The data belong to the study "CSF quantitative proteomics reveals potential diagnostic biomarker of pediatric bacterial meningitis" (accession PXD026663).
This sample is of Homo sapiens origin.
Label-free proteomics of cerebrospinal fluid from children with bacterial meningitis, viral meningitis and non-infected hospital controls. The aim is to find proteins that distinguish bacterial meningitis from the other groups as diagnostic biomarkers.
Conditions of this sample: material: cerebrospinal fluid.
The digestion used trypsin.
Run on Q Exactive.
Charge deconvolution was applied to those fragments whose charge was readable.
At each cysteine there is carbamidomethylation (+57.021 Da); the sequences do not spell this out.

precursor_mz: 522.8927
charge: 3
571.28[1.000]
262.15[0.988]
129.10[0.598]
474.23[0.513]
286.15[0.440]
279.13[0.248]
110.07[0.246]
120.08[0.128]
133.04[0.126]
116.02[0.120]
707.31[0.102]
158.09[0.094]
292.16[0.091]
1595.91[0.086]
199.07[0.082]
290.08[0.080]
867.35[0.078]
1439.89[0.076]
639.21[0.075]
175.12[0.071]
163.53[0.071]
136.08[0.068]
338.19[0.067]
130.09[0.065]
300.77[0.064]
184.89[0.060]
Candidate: KYWNDCEPPDSR, 99%
PTMs: only the fixed ones
Elemental formula: C67H95N19O23S
Calculated mass: 1565.6569 Da
Error: -0.4 ppm
Intensity explained: 65%
Source protein: Histidine-rich glycoprotein (HRG, P04196)
Protein positions: 84-95
Protein's organism: Homo sapiens
Precursor neutral mass: 1565.656 Da
Interpreted peaks: y5 571.28, y2 262.15, y4 474.23, y5²⁺ 286.15, imm. C(cam) 133.04, b5 707.31, y1-NH3 158.09, b2 292.16, CE internal 290.08, b6 867.35, y1 175.12, imm. Y 136.08